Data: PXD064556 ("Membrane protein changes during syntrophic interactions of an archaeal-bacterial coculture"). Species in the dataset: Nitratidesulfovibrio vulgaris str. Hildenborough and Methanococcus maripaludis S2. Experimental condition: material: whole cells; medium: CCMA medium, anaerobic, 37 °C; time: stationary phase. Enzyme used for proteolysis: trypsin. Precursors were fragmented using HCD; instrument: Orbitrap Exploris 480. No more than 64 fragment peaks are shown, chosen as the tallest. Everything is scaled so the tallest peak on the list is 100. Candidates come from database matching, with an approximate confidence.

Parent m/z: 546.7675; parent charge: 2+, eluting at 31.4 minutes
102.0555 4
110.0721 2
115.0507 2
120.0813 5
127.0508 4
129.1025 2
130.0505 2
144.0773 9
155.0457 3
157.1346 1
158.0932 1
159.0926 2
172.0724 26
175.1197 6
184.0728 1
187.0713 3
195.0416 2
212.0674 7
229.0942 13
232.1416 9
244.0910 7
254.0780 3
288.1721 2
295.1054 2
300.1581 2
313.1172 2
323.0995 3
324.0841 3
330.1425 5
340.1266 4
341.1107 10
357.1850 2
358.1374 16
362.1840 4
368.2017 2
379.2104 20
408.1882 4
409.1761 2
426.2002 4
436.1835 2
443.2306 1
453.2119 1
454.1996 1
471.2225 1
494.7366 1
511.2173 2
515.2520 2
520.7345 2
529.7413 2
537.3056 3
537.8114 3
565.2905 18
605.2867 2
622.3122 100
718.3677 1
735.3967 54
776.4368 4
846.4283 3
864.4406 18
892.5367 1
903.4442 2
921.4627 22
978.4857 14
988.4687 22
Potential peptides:
* NGGELGWFGR, probability 0.99
Monoisotopic mass: 1091.5148 Da | Intensity explained: 82% | Backbone bonds with an ion: 9 of 9 | From protein: Periplasmic chaperone PpiD (DVU_1065, Q72D64) | Protein's organism: Nitratidesulfovibrio vulgaris | Stretches of unproven order: none
Explained peaks:
175.1197: y1 +R
232.1416: y2 +G
379.2104: y3 +F
565.2905: y4 +W
622.3122: y5 +G
735.3967: y6 +L
368.2017: y6^2
864.4406: y7 +E
921.4627: y8 +G
978.4857: y9 +G
172.0724: b2 +NG
229.0942: b3 +G
358.1374: b4 +E
471.2225: b5 +L
158.0932: y1-17
362.1840: y3-17
605.2867: y5-17
718.3677: y6-17
846.4283: y7-18
903.4442: y8-18
155.0457: b2-17
212.0674: b3-17
340.1266: b4-18
341.1107: b4-17
453.2119: b5-18
454.1996: b5-17
511.2173: b6-17
144.0773: a2
330.1425: a4
115.0507: internal GG
187.0713: internal GE
300.1581: internal GEL
102.0555: imm E
120.0813: imm F
159.0926: imm W